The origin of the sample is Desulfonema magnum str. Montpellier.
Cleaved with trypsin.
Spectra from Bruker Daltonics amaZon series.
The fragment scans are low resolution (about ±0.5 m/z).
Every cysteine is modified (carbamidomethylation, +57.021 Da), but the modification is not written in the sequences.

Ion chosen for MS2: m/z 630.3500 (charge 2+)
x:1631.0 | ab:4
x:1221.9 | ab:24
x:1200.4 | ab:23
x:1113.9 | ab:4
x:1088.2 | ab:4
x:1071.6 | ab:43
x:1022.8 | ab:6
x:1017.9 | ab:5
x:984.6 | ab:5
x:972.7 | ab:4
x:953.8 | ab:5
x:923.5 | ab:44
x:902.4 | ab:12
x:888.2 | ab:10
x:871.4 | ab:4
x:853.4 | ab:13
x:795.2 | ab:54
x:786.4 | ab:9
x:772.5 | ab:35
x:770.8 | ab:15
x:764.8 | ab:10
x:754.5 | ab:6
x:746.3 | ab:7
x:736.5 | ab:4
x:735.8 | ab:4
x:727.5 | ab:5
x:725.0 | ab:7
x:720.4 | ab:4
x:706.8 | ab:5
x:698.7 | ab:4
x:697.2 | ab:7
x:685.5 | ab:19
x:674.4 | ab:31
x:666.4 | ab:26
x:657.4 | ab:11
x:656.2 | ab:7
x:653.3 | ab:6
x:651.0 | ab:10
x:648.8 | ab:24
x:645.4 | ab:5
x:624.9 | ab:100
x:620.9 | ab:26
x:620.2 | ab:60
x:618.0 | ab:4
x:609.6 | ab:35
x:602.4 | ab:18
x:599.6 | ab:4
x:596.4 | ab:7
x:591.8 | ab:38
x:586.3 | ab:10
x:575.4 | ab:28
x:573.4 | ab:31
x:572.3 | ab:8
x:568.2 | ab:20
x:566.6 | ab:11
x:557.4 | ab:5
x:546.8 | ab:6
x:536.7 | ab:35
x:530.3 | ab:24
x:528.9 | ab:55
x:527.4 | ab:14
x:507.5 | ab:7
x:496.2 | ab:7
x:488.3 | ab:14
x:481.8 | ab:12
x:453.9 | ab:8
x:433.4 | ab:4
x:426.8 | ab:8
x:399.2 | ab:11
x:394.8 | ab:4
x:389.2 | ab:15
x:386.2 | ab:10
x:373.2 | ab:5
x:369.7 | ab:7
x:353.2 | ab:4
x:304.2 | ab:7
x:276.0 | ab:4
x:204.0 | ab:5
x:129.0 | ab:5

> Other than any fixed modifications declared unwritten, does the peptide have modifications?
Negative.

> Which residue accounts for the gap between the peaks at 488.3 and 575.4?
Gap: 87.1 | Match: serine (S) | Residue mass: 87.0

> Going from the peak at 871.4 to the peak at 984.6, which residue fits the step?
gap=113.2; residue=leucine or isoleucine (L/I); residue mass=113.1

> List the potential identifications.
STVAQVVSVLEK
ID confidence: 99%

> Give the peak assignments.
y(2)	276.0
y(3)	389.2
y(4)	488.3
y(10)-H2O++	527.4
y(10)++	536.7
y(5)-H2O	557.4
b(6)-H2O	568.2
y(5)	575.4
b(6)	586.3
y(6)-NH3 or a(7)	657.4
y(6)	674.4
b(7)	685.5
b(8)-H2O	754.5
b(8)	772.5
b(9)-H2O	853.4
b(9)	871.4
y(9)	972.7
b(10)	984.6
y(10)	1071.6

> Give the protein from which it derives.
ATP synthase subunit alpha (atpA, A0A975BXY0), residues 203 to 214.

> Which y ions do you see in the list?
y2, y3, y4, y5, y6, y9 and y10.

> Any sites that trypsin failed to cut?
It has none.